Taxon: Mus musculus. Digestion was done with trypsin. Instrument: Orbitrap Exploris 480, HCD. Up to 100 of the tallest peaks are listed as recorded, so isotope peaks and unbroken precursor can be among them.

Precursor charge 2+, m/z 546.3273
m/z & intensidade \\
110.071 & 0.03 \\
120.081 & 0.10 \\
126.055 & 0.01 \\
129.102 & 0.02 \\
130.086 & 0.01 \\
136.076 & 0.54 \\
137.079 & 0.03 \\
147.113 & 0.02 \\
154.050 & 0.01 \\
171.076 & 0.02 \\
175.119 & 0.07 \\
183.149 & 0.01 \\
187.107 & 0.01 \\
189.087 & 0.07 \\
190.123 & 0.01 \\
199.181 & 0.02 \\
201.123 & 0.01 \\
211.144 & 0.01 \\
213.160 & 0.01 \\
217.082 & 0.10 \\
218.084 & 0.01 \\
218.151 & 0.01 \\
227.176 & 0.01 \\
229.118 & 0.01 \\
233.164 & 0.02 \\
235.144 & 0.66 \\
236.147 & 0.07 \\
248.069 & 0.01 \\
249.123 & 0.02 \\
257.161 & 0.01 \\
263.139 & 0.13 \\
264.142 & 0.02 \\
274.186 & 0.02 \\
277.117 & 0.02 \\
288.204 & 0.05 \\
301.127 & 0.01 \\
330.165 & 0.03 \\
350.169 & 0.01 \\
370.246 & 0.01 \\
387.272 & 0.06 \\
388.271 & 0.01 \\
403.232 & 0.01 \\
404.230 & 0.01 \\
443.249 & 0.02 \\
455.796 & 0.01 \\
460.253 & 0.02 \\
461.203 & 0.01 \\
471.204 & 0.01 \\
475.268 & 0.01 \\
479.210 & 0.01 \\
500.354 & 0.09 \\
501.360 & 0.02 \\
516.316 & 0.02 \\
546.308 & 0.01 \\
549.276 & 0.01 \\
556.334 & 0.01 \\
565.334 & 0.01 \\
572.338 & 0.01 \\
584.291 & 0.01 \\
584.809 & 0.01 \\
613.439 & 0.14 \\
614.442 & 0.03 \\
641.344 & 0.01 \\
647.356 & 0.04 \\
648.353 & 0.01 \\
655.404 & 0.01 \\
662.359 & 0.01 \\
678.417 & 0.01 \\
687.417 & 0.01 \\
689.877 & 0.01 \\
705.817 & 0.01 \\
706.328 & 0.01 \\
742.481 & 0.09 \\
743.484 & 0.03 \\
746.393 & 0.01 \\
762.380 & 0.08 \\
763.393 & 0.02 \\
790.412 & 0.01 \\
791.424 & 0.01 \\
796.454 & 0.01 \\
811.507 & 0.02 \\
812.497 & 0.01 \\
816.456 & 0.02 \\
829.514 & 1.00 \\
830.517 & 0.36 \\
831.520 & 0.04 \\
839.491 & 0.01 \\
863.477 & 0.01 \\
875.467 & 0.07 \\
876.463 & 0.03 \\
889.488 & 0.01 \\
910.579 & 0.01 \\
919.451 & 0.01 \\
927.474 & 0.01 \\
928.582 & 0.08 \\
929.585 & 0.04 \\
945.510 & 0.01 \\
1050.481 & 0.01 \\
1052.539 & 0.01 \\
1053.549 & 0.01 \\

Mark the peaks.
{"136.076": "immonium Y", "137.079": "immonium Y isotope", "175.119": "y1", "187.107": "int VS", "199.181": "int LI-CO", "213.160": "int LV", "227.176": "int LI", "235.144": "a2", "236.147": "a2 isotope", "257.161": "y2-NH3", "263.139": "b2", "264.142": "b2 isotope", "274.186": "y2", "350.169": "b3", "370.246": "y3-NH3", "387.272": "y3", "443.249": "int SELI", "461.203": "b4-H2O", "479.210": "b4", "500.354": "y4", "501.360": "y4 isotope", "613.439": "y5", "614.442": "y5 isotope", "742.481": "y6", "743.484": "y6 isotope", "811.507": "y7-H2O", "829.514": "y7", "830.517": "y7 isotope", "831.520": "y7 2nd isotope", "910.579": "y8-H2O", "928.582": "y8", "929.585": "y8 isotope"}

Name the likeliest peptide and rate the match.
YVSELILVR (prob. 99%)
Likely co-fragmented peptide: SELDMLDIR/2 at m/z 546.28, with b2 217.082, y2 288.204, b3 330.165, y3 403.232, y4 516.316, y5 647.356, y6 762.380, y7 875.467